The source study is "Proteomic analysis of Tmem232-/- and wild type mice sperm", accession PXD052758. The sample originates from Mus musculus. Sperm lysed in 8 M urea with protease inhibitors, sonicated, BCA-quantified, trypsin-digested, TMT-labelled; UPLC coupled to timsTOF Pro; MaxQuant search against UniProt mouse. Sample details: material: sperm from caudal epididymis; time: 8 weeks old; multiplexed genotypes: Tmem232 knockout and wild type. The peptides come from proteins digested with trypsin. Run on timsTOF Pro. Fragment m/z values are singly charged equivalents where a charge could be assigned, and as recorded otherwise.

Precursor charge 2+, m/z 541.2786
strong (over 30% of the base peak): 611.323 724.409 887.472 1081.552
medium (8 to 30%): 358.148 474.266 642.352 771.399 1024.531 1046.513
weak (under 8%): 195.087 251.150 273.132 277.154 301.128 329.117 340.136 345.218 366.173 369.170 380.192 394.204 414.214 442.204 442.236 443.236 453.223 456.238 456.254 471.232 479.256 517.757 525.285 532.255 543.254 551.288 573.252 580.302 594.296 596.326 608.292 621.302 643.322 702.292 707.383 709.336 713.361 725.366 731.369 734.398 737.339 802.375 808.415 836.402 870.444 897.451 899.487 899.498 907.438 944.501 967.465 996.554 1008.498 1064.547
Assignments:
195.087,b2
251.150,int LH
273.132,int HY-CO
277.154,int YL
301.128,int HY
340.136,b3-H2O
345.218,y3
358.148,b3
369.170,b6²⁺
380.192,int LHE
414.214,int HYL
443.236,a4
453.223,b4-H2O
456.254,y4-H2O
471.232,b4
474.266,y4
479.256,int LHEV
543.254,int YLHE
594.296,y5-NH3
608.292,b5
611.323,y5
707.383,y6-NH3
709.336,a6
724.409,y6
737.339,b6
836.402,b7
870.444,y7-NH3
887.472,y7
907.438,b8
1024.531,y8
1081.552,precursor
Top hit: GHYLHEVAR, 99%
PTMs: none; Calculated mass: 1080.5465 Da; Precursor mass error: -3.5 ppm; Explained intensity: 78%; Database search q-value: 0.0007; Protein match: Albumin (Alb, P07724); Protein's organism: Mus musculus; Cleavage: one end was not made by the enzyme